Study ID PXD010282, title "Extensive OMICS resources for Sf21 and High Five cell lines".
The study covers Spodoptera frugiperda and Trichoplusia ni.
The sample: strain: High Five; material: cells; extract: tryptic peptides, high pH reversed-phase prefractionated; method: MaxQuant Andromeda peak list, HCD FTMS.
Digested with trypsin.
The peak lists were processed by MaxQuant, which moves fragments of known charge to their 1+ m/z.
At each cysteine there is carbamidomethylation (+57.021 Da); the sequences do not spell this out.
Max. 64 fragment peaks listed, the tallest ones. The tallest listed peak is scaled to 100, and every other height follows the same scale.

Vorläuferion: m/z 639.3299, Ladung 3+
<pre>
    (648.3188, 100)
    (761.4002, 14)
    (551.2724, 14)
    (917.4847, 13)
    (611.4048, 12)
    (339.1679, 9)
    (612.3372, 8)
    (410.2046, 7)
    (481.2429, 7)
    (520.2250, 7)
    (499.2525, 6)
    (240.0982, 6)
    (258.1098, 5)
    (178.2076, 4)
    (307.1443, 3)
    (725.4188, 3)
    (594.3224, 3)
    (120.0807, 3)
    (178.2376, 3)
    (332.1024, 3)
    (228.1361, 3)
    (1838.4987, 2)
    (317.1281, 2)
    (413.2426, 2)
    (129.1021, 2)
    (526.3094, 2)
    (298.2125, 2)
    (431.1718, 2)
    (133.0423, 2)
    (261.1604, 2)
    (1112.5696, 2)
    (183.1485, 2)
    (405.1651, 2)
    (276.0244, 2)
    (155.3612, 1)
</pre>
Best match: EQVAALINCGVIPPFCK
Confidence: confident
Modified residues: only the fixed ones
Elemental formula: C85H138N22O24S2
Error: -0.9 ppm
Intensity explained: 84%
Backbone bonds with an ion: 9 of 16
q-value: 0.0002
Fragment ions: 648.3188 = y5 | 761.4002 = y6 | 551.2724 = y4 | 917.4847 = y8 | 339.1679 = b3-H2O | 612.3372 = b6 | 410.2046 = b4-H2O | 481.2429 = b5-H2O | 499.2525 = b5 | 240.0982 = b2-H2O | 258.1098 = b2 | 307.1443 = y2 | 725.4188 = b7 | 594.3224 = b6-H2O | 120.0807 = imm F | 332.1024 = internal-NCG | 228.1361 = internal-QV | 317.1281 = internal-CGV | 129.1021 = y1-H2O | 298.2125 = internal-ALI | 431.1718 = internal-NCGV | 133.0423 = imm C(cam)